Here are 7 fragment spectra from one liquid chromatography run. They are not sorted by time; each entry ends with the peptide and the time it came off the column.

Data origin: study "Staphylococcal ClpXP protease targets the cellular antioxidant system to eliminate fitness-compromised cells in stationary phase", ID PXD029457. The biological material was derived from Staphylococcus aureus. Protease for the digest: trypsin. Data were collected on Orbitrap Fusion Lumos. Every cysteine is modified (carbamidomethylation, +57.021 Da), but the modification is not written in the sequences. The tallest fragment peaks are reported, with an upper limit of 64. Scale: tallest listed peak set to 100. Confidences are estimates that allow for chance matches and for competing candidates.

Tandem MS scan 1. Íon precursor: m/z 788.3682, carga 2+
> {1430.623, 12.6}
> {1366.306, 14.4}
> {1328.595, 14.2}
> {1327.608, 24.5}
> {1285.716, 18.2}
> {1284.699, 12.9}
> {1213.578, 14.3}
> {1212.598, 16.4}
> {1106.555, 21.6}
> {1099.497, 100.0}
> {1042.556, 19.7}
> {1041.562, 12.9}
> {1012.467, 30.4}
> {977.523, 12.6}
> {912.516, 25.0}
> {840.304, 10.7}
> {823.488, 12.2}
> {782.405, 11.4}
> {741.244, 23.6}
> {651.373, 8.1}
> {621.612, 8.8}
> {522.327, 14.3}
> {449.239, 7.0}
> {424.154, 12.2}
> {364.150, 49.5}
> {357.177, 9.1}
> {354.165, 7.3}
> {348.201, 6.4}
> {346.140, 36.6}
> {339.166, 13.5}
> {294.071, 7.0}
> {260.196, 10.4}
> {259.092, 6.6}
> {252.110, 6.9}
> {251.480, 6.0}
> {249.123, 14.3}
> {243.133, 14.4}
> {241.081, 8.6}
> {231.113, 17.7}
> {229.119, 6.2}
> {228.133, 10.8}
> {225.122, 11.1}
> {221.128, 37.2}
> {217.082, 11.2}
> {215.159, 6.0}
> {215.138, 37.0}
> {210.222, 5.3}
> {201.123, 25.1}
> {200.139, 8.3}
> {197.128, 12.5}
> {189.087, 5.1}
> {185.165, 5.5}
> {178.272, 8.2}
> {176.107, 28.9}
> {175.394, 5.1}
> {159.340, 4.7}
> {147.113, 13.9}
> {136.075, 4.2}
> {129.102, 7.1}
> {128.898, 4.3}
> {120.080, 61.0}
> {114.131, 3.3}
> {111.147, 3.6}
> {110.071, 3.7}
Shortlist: {"FTDISDDMEYVLK": "confident"}
What each peak is:
> {1430.623, 12.6} <?>
> {1366.306, 14.4} <?>
> {1328.595, 14.2} <?>
> {1327.608, 24.5} <y11+>
> {1285.716, 18.2} <?>
> {1284.699, 12.9} <?>
> {1213.578, 14.3} <?>
> {1212.598, 16.4} <y10+>
> {1106.555, 21.6} <?>
> {1099.497, 100.0} <y9+>
> {1042.556, 19.7} <?>
> {1041.562, 12.9} <?>
> {1012.467, 30.4} <y8+>
> {977.523, 12.6} <?>
> {912.516, 25.0} <?>
> {840.304, 10.7} <?>
> {823.488, 12.2} <?>
> {782.405, 11.4} <y6+>
> {741.244, 23.6} <?>
> {651.373, 8.1} <y5+>
> {621.612, 8.8} <?>
> {522.327, 14.3} <y4+>
> {449.239, 7.0} <?>
> {424.154, 12.2} <internal-MEY>
> {364.150, 49.5} <b3+>
> {357.177, 9.1} <?>
> {354.165, 7.3} <?>
> {348.201, 6.4} <?>
> {346.140, 36.6} <b3-H2O+>
> {339.166, 13.5} <?>
> {294.071, 7.0} <?>
> {260.196, 10.4} <y2+>
> {259.092, 6.6} <?>
> {252.110, 6.9} <?>
> {251.480, 6.0} <?>
> {249.123, 14.3} <b2+>
> {243.133, 14.4} <?>
> {241.081, 8.6} <?>
> {231.113, 17.7} <b2-H2O+>
> {229.119, 6.2} <internal-DI>
> {228.133, 10.8} <?>
> {225.122, 11.1} <?>
> {221.128, 37.2} <a2+>
> {217.082, 11.2} <internal-TD>
> {215.159, 6.0} <?>
> {215.138, 37.0} <?>
> {210.222, 5.3} <?>
> {201.123, 25.1} <internal-IS>
> {200.139, 8.3} <?>
> {197.128, 12.5} <?>
> {189.087, 5.1} <internal-TD-CO>
> {185.165, 5.5} <?>
> {178.272, 8.2} <?>
> {176.107, 28.9} <?>
> {175.394, 5.1} <?>
> {159.340, 4.7} <?>
> {147.113, 13.9} <y1+>
> {136.075, 4.2} <imm Y>
> {129.102, 7.1} <y1-H2O+>
> {128.898, 4.3} <?>
> {120.080, 61.0} <imm F>
> {114.131, 3.3} <?>
> {111.147, 3.6} <?>
> {110.071, 3.7} <?>
Elution time: 100.4 minutes

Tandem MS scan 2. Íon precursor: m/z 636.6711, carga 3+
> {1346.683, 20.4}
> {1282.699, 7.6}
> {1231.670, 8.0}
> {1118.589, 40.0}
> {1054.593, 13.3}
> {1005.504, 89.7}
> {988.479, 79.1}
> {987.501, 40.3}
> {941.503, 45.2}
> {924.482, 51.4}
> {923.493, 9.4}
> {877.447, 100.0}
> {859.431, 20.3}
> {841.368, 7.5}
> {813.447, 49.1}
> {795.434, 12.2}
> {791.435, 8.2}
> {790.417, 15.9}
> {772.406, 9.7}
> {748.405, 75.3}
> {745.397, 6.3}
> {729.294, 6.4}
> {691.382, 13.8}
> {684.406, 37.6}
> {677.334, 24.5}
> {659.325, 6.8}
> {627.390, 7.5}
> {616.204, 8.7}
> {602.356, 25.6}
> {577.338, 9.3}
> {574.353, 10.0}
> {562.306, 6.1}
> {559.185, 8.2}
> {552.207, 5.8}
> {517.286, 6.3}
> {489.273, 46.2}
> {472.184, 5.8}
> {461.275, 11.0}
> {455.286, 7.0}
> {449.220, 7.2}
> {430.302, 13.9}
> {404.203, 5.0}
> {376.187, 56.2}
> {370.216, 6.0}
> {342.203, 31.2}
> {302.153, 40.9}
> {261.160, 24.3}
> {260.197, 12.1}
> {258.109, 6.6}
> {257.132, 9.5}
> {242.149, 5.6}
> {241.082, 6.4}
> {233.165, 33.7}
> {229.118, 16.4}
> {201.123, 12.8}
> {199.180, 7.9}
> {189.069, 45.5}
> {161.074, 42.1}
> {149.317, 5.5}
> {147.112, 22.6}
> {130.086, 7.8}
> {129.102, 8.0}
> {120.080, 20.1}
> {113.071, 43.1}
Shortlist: {"GMLFLDLIQEGNM(ox)GLIK": "confident"}
What each peak is:
> {1346.683, 20.4} <?>
> {1282.699, 7.6} <y12-CH4SO+>
> {1231.670, 8.0} <y11+>
> {1118.589, 40.0} <y10+>
> {1054.593, 13.3} <y10-CH4SO+>
> {1005.504, 89.7} <y9+>
> {988.479, 79.1} <y9-NH3+>
> {987.501, 40.3} <y9-H2O+>
> {941.503, 45.2} <y9-CH4SO+>
> {924.482, 51.4} <?>
> {923.493, 9.4} <?>
> {877.447, 100.0} <y8+>
> {859.431, 20.3} <y8-H2O+>
> {841.368, 7.5} <?>
> {813.447, 49.1} <y8-CH4SO+>
> {795.434, 12.2} <?>
> {791.435, 8.2} <?>
> {790.417, 15.9} <b7+>
> {772.406, 9.7} <b7-H2O+>
> {748.405, 75.3} <y7+>
> {745.397, 6.3} <?>
> {729.294, 6.4} <?>
> {691.382, 13.8} <y6+>
> {684.406, 37.6} <y7-CH4SO+>
> {677.334, 24.5} <b6+>
> {659.325, 6.8} <b6-H2O+>
> {627.390, 7.5} <?>
> {616.204, 8.7} <?>
> {602.356, 25.6} <?>
> {577.338, 9.3} <y5+>
> {574.353, 10.0} <?>
> {562.306, 6.1} <b5+>
> {559.185, 8.2} <?>
> {552.207, 5.8} <?>
> {517.286, 6.3} <?>
> {489.273, 46.2} <internal-LFLD>
> {472.184, 5.8} <?>
> {461.275, 11.0} <?>
> {455.286, 7.0} <internal-LDLI>
> {449.220, 7.2} <b4+>
> {430.302, 13.9} <y4+>
> {404.203, 5.0} <?>
> {376.187, 56.2} <internal-FLD>
> {370.216, 6.0} <?>
> {342.203, 31.2} <internal-LDL>
> {302.153, 40.9} <b3+>
> {261.160, 24.3} <internal-LF>
> {260.197, 12.1} <y2+>
> {258.109, 6.6} <internal-QE>
> {257.132, 9.5} <?>
> {242.149, 5.6} <internal-IQ>
> {241.082, 6.4} <?>
> {233.165, 33.7} <internal-LF-CO>
> {229.118, 16.4} <internal-LD>
> {201.123, 12.8} <internal-LD-CO>
> {199.180, 7.9} <?>
> {189.069, 45.5} <b2+>
> {161.074, 42.1} <a2+>
> {149.317, 5.5} <?>
> {147.112, 22.6} <y1+>
> {130.086, 7.8} <y1-NH3+>
> {129.102, 8.0} <y1-H2O+>
> {120.080, 20.1} <imm F>
> {113.071, 43.1} <?>
Elution time: 127.3 minutes

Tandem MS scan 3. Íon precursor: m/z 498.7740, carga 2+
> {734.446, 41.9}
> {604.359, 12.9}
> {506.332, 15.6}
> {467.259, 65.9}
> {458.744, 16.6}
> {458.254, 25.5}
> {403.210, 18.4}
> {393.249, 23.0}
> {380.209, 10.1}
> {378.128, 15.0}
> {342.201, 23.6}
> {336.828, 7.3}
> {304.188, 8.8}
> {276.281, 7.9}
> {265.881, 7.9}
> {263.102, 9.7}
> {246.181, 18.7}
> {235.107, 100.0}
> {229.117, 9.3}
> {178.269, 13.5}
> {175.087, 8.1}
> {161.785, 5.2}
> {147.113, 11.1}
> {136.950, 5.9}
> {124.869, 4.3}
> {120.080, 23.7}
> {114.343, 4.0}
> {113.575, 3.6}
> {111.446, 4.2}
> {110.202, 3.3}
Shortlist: {"DFDLLFVK": "confident"}
What each peak is:
> {734.446, 41.9} <y6+>
> {604.359, 12.9} <?>
> {506.332, 15.6} <y4+>
> {467.259, 65.9} <?>
> {458.744, 16.6} <?>
> {458.254, 25.5} <?>
> {403.210, 18.4} <?>
> {393.249, 23.0} <y3+>
> {380.209, 10.1} <?>
> {378.128, 15.0} <b3+>
> {342.201, 23.6} <internal-DLL>
> {336.828, 7.3} <?>
> {304.188, 8.8} <?>
> {276.281, 7.9} <?>
> {265.881, 7.9} <?>
> {263.102, 9.7} <b2+>
> {246.181, 18.7} <y2+>
> {235.107, 100.0} <a2+>
> {229.117, 9.3} <internal-DL>
> {178.269, 13.5} <?>
> {175.087, 8.1} <?>
> {161.785, 5.2} <?>
> {147.113, 11.1} <y1+>
> {136.950, 5.9} <?>
> {124.869, 4.3} <?>
> {120.080, 23.7} <imm F>
> {114.343, 4.0} <?>
> {113.575, 3.6} <?>
> {111.446, 4.2} <?>
> {110.202, 3.3} <?>
Elution time: 117.7 minutes

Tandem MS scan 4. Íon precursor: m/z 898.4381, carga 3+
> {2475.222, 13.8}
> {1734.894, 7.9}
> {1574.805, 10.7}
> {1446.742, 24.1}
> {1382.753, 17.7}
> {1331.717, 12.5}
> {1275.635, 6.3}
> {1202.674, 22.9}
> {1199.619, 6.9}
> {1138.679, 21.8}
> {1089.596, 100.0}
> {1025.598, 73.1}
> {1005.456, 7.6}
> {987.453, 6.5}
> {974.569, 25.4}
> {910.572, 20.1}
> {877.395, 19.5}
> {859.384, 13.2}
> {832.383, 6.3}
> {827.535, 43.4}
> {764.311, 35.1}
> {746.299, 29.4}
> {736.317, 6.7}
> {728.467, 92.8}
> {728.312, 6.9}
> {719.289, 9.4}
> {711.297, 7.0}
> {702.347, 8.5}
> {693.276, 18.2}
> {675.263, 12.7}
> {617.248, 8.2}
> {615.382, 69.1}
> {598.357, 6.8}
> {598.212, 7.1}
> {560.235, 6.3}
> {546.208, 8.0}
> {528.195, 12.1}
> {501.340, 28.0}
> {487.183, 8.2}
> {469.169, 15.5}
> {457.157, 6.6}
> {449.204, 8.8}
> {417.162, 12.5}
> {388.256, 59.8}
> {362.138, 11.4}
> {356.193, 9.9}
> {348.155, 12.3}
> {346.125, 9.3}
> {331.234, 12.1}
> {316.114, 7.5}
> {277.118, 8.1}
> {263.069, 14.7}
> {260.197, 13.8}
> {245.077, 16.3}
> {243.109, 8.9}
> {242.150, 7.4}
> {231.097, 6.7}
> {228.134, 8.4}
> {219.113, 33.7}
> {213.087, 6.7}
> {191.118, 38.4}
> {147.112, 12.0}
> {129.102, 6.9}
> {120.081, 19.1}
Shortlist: {"AFETEDAIQNGADEIDM(ox)VINIGALK": "confident"}
What each peak is:
> {2475.222, 13.8} <?>
> {1734.894, 7.9} <?>
> {1574.805, 10.7} <y15+>
> {1446.742, 24.1} <y13+>
> {1382.753, 17.7} <y13-CH4SO+>
> {1331.717, 12.5} <y12+>
> {1275.635, 6.3} <?>
> {1202.674, 22.9} <y11+>
> {1199.619, 6.9} <?>
> {1138.679, 21.8} <y11-CH4SO+>
> {1089.596, 100.0} <y10+>
> {1025.598, 73.1} <y10-CH4SO+>
> {1005.456, 7.6} <b9+>
> {987.453, 6.5} <?>
> {974.569, 25.4} <y9+>
> {910.572, 20.1} <y9-CH4SO+>
> {877.395, 19.5} <b8+>
> {859.384, 13.2} <b8-H2O+>
> {832.383, 6.3} <?>
> {827.535, 43.4} <y8+>
> {764.311, 35.1} <b7+>
> {746.299, 29.4} <b7-H2O+>
> {736.317, 6.7} <a7+>
> {728.467, 92.8} <y7+>
> {728.312, 6.9} <?>
> {719.289, 9.4} <?>
> {711.297, 7.0} <?>
> {702.347, 8.5} <?>
> {693.276, 18.2} <b6+>
> {675.263, 12.7} <b6-H2O+>
> {617.248, 8.2} <?>
> {615.382, 69.1} <y6+>
> {598.357, 6.8} <y6-NH3+>
> {598.212, 7.1} <?>
> {560.235, 6.3} <b5-H2O+>
> {546.208, 8.0} <?>
> {528.195, 12.1} <?>
> {501.340, 28.0} <y5+>
> {487.183, 8.2} <?>
> {469.169, 15.5} <?>
> {457.157, 6.6} <?>
> {449.204, 8.8} <b4+>
> {417.162, 12.5} <internal-TEDA>
> {388.256, 59.8} <y4+>
> {362.138, 11.4} <internal-DM(ox)V>
> {356.193, 9.9} <internal-IQN>
> {348.155, 12.3} <b3+>
> {346.125, 9.3} <internal-TED>
> {331.234, 12.1} <y3+>
> {316.114, 7.5} <internal-EDA>
> {277.118, 8.1} <internal-FE>
> {263.069, 14.7} <internal-DM(ox)>
> {260.197, 13.8} <y2+>
> {245.077, 16.3} <internal-ED>
> {243.109, 8.9} <internal-QN>
> {242.150, 7.4} <internal-IQ>
> {231.097, 6.7} <internal-ET>
> {228.134, 8.4} <internal-IN>
> {219.113, 33.7} <b2+>
> {213.087, 6.7} <internal-ET-H2O>
> {191.118, 38.4} <a2+>
> {147.112, 12.0} <y1+>
> {129.102, 6.9} <y1-H2O+>
> {120.081, 19.1} <imm F>
Elution time: 128.5 minutes

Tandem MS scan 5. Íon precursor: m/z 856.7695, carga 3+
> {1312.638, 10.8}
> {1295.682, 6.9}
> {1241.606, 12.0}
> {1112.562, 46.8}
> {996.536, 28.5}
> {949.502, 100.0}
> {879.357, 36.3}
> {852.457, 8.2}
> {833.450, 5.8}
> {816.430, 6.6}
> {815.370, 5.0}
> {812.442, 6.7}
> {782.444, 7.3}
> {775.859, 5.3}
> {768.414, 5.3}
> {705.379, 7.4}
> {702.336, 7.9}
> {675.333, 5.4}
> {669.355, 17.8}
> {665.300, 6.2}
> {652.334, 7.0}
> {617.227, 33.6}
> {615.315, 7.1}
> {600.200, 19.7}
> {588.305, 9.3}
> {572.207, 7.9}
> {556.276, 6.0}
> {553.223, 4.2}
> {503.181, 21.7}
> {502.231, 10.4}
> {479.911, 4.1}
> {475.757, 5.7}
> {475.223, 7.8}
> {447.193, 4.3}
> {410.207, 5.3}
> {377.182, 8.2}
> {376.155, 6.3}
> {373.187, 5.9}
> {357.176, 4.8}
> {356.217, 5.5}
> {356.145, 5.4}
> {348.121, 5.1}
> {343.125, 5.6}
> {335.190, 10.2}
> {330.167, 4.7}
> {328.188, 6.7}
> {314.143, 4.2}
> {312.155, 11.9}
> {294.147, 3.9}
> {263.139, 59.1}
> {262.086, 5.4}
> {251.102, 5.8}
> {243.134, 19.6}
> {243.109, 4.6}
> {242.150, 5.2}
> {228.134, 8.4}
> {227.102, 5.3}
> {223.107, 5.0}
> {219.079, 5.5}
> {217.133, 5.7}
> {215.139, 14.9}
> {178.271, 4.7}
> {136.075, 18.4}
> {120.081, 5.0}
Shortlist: {"IEIQNALVDLM(ox)AEYPFQEISTK": "confident"}
What each peak is:
> {1312.638, 10.8} <y11+>
> {1295.682, 6.9} <?>
> {1241.606, 12.0} <y10+>
> {1112.562, 46.8} <y9+>
> {996.536, 28.5} <b9+>
> {949.502, 100.0} <y8+>
> {879.357, 36.3} <?>
> {852.457, 8.2} <y7+>
> {833.450, 5.8} <?>
> {816.430, 6.6} <?>
> {815.370, 5.0} <?>
> {812.442, 6.7} <?>
> {782.444, 7.3} <b7+>
> {775.859, 5.3} <?>
> {768.414, 5.3} <?>
> {705.379, 7.4} <y6+>
> {702.336, 7.9} <?>
> {675.333, 5.4} <?>
> {669.355, 17.8} <b6+>
> {665.300, 6.2} <?>
> {652.334, 7.0} <b6-NH3+>
> {617.227, 33.6} <?>
> {615.315, 7.1} <internal-PFQEI>
> {600.200, 19.7} <?>
> {588.305, 9.3} <?>
> {572.207, 7.9} <?>
> {556.276, 6.0} <?>
> {553.223, 4.2} <?>
> {503.181, 21.7} <?>
> {502.231, 10.4} <internal-PFQE>
> {479.911, 4.1} <?>
> {475.757, 5.7} <?>
> {475.223, 7.8} <internal-VDLM(ox)>
> {447.193, 4.3} <internal-DLM(ox)A>
> {410.207, 5.3} <?>
> {377.182, 8.2} <?>
> {376.155, 6.3} <internal-DLM(ox)>
> {373.187, 5.9} <internal-PFQ>
> {357.176, 4.8} <?>
> {356.217, 5.5} <b3+>
> {356.145, 5.4} <?>
> {348.121, 5.1} <internal-M(ox)AE>
> {343.125, 5.6} <?>
> {335.190, 10.2} <y3+>
> {330.167, 4.7} <internal-EIS>
> {328.188, 6.7} <internal-LVD>
> {314.143, 4.2} <?>
> {312.155, 11.9} <internal-EIS-H2O>
> {294.147, 3.9} <?>
> {263.139, 59.1} <?>
> {262.086, 5.4} <?>
> {251.102, 5.8} <?>
> {243.134, 19.6} <b2+>
> {243.109, 4.6} <internal-QN>
> {242.150, 5.2} <internal-IQ>
> {228.134, 8.4} <?>
> {227.102, 5.3} <?>
> {223.107, 5.0} <?>
> {219.079, 5.5} <internal-M(ox)A>
> {217.133, 5.7} <?>
> {215.139, 14.9} <a2+>
> {178.271, 4.7} <?>
> {136.075, 18.4} <imm Y>
> {120.081, 5.0} <imm F>
Elution time: 123.8 minutes

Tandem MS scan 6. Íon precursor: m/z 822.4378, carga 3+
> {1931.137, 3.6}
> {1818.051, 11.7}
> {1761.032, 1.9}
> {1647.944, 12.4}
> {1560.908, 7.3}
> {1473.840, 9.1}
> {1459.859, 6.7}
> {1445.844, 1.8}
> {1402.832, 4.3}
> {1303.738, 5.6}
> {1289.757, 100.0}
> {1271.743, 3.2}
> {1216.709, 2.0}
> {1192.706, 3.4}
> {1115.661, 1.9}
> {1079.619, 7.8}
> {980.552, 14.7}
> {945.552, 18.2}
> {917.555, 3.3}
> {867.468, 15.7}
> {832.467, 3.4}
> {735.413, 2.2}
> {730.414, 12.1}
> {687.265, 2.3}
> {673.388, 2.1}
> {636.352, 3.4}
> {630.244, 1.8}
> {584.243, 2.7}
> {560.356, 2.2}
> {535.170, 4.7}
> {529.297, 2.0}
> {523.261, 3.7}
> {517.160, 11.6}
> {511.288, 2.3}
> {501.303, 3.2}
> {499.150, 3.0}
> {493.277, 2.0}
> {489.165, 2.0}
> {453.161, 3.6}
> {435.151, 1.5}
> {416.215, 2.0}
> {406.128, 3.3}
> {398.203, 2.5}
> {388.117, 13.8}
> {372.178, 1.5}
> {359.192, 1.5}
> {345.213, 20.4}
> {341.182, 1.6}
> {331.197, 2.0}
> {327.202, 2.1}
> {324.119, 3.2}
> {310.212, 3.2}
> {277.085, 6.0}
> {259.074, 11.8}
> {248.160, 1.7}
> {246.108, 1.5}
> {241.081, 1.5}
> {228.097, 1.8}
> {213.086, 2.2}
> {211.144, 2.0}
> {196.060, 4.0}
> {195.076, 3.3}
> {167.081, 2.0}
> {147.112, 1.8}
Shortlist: {"EM(ox)EEIGLSTGLPLVLHGGTGIPTK": "confident"}
What each peak is:
> {1931.137, 3.6} <y20+>
> {1818.051, 11.7} <y19+>
> {1761.032, 1.9} <y18+>
> {1647.944, 12.4} <y17+>
> {1560.908, 7.3} <y16+>
> {1473.840, 9.1} <?>
> {1459.859, 6.7} <y15+>
> {1445.844, 1.8} <?>
> {1402.832, 4.3} <y14+>
> {1303.738, 5.6} <?>
> {1289.757, 100.0} <y13+>
> {1271.743, 3.2} <y13-H2O+>
> {1216.709, 2.0} <?>
> {1192.706, 3.4} <y12+>
> {1115.661, 1.9} <?>
> {1079.619, 7.8} <y11+>
> {980.552, 14.7} <y10+>
> {945.552, 18.2} <?>
> {917.555, 3.3} <?>
> {867.468, 15.7} <y9+>
> {832.467, 3.4} <?>
> {735.413, 2.2} <?>
> {730.414, 12.1} <y8+>
> {687.265, 2.3} <b6-H2O+>
> {673.388, 2.1} <y7+>
> {636.352, 3.4} <?>
> {630.244, 1.8} <b5-H2O+>
> {584.243, 2.7} <?>
> {560.356, 2.2} <internal-PLVLH>
> {535.170, 4.7} <b4+>
> {529.297, 2.0} <?>
> {523.261, 3.7} <?>
> {517.160, 11.6} <b4-H2O+>
> {511.288, 2.3} <?>
> {501.303, 3.2} <?>
> {499.150, 3.0} <?>
> {493.277, 2.0} <?>
> {489.165, 2.0} <?>
> {453.161, 3.6} <?>
> {435.151, 1.5} <?>
> {416.215, 2.0} <?>
> {406.128, 3.3} <b3+>
> {398.203, 2.5} <?>
> {388.117, 13.8} <b3-H2O+>
> {372.178, 1.5} <internal-EEI>
> {359.192, 1.5} <internal-GLST>
> {345.213, 20.4} <y3+>
> {341.182, 1.6} <?>
> {331.197, 2.0} <?>
> {327.202, 2.1} <y3-H2O+>
> {324.119, 3.2} <?>
> {310.212, 3.2} <internal-PLV>
> {277.085, 6.0} <b2+>
> {259.074, 11.8} <b2-H2O+>
> {248.160, 1.7} <y2+>
> {246.108, 1.5} <internal-STG>
> {241.081, 1.5} <?>
> {228.097, 1.8} <internal-STG-H2O>
> {213.086, 2.2} <b2-CH4SO+>
> {211.144, 2.0} <internal-LP>
> {196.060, 4.0} <?>
> {195.076, 3.3} <?>
> {167.081, 2.0} <?>
> {147.112, 1.8} <y1+>
Elution time: 101.7 minutes

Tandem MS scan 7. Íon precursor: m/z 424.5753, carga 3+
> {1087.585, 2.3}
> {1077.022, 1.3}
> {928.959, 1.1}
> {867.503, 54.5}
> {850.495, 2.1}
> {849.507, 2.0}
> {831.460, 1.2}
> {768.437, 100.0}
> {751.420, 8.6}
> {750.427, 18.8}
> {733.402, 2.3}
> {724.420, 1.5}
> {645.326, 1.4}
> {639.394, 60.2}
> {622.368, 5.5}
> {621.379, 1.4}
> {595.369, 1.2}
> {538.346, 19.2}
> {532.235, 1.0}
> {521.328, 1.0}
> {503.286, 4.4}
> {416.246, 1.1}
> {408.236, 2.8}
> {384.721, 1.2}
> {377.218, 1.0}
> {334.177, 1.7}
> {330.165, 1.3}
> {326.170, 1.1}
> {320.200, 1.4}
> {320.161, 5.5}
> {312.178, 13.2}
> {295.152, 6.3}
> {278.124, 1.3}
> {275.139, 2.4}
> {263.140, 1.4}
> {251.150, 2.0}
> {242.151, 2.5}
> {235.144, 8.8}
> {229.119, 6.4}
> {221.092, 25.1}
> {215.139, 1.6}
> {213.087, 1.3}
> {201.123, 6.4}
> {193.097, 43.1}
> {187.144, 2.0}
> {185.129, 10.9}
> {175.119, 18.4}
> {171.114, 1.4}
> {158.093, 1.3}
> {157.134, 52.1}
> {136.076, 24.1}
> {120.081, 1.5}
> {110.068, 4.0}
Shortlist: {"ALGYVETLLHR": "confident"}
What each peak is:
> {1087.585, 2.3} <y9+>
> {1077.022, 1.3} <?>
> {928.959, 1.1} <?>
> {867.503, 54.5} <y7+>
> {850.495, 2.1} <?>
> {849.507, 2.0} <?>
> {831.460, 1.2} <?>
> {768.437, 100.0} <y6+>
> {751.420, 8.6} <?>
> {750.427, 18.8} <y6-H2O+>
> {733.402, 2.3} <?>
> {724.420, 1.5} <?>
> {645.326, 1.4} <?>
> {639.394, 60.2} <y5+>
> {622.368, 5.5} <y5-NH3+>
> {621.379, 1.4} <y5-H2O+>
> {595.369, 1.2} <?>
> {538.346, 19.2} <y4+>
> {532.235, 1.0} <?>
> {521.328, 1.0} <?>
> {503.286, 4.4} <?>
> {416.246, 1.1} <?>
> {408.236, 2.8} <y3-NH3+>
> {384.721, 1.2} <y6++>
> {377.218, 1.0} <?>
> {334.177, 1.7} <internal-LGY>
> {330.165, 1.3} <internal-VET>
> {326.170, 1.1} <?>
> {320.200, 1.4} <y5++>
> {320.161, 5.5} <internal-GYV>
> {312.178, 13.2} <y2+>
> {295.152, 6.3} <y2-NH3+>
> {278.124, 1.3} <?>
> {275.139, 2.4} <?>
> {263.140, 1.4} <internal-YV>
> {251.150, 2.0} <internal-LH>
> {242.151, 2.5} <b3+>
> {235.144, 8.8} <internal-YV-CO>
> {229.119, 6.4} <internal-VE>
> {221.092, 25.1} <internal-GY>
> {215.139, 1.6} <internal-TL>
> {213.087, 1.3} <?>
> {201.123, 6.4} <internal-VE-CO>
> {193.097, 43.1} <internal-GY-CO>
> {187.144, 2.0} <internal-TL-CO>
> {185.129, 10.9} <b2+>
> {175.119, 18.4} <y1+>
> {171.114, 1.4} <internal-LG>
> {158.093, 1.3} <y1-NH3+>
> {157.134, 52.1} <a2+>
> {136.076, 24.1} <imm Y>
> {120.081, 1.5} <?>
> {110.068, 4.0} <?>
Elution time: 58.1 minutes